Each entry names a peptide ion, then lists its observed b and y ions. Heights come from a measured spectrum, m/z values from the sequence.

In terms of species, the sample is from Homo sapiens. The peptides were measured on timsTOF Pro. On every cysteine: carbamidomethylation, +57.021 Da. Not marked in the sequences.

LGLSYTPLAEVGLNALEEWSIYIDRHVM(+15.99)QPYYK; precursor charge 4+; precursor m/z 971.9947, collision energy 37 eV
[
534.29|9 "b_5"
570.29|82 "y_4"
635.34|93 "b_6"
871.44|89 "y_13 2+"
914.96|100 "y_14 2+"
1201.65|84 "b_12"
]

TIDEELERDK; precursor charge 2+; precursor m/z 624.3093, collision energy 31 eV
[
330.17|36 "b_3"
459.21|34 "b_4"
547.28|62 "y_4"
588.25|34 "b_5"
660.37|100 "y_5"
701.34|38 "b_6"
789.41|16 "y_6"
918.45|39 "y_7"
1033.48|65 "y_8"
1101.51|13 "b_9"
1146.56|43 "y_9"
]

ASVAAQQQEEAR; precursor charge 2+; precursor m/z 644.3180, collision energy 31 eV
[
246.16|30 "y_2"
258.14|29 "b_3"
329.18|48 "b_4"
375.20|36 "y_3"
400.22|42 "b_5"
504.24|38 "y_4"
528.28|25 "b_6"
632.30|48 "y_5"
656.34|21 "b_7"
760.36|100 "y_6"
888.42|35 "y_7"
913.44|13 "b_9"
959.45|36 "y_8"
1030.49|45 "y_9"
1042.48|38 "b_10"
1129.56|36 "y_10"
]